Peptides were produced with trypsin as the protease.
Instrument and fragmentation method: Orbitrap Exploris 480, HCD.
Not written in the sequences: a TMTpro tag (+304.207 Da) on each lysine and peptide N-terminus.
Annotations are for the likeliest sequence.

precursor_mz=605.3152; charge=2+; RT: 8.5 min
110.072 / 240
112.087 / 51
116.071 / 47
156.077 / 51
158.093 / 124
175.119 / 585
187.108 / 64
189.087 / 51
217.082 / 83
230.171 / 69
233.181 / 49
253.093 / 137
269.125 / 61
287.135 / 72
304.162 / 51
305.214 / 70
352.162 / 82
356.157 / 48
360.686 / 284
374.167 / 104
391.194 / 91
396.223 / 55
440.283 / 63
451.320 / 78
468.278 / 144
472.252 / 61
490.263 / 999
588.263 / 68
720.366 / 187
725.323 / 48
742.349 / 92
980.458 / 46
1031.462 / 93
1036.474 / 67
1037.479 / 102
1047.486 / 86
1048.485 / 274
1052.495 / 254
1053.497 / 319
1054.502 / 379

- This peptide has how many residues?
  It has 7 residues.

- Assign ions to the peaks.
  490.263 y4, 175.119 y1, 110.072 H immonium, 720.366 b3, 468.278 b1, 253.093 HD internal, 158.093 y1-NH3, 374.167 y3-NH3, 742.349 y6, 391.194 y3, 217.082 SE internal, 352.162 HDV internal, 287.135 y2-NH3, 305.214 tag ion, 588.263 y5-NH3, 187.108 VS internal, 440.283 a1, 472.252 y4-H2O, 112.087 R-NH3 immonium, 304.162 y2, 189.087 SE-CO internal, 725.323 y6-NH3

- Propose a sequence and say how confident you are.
  YHDVSER
Estimated probability: 99%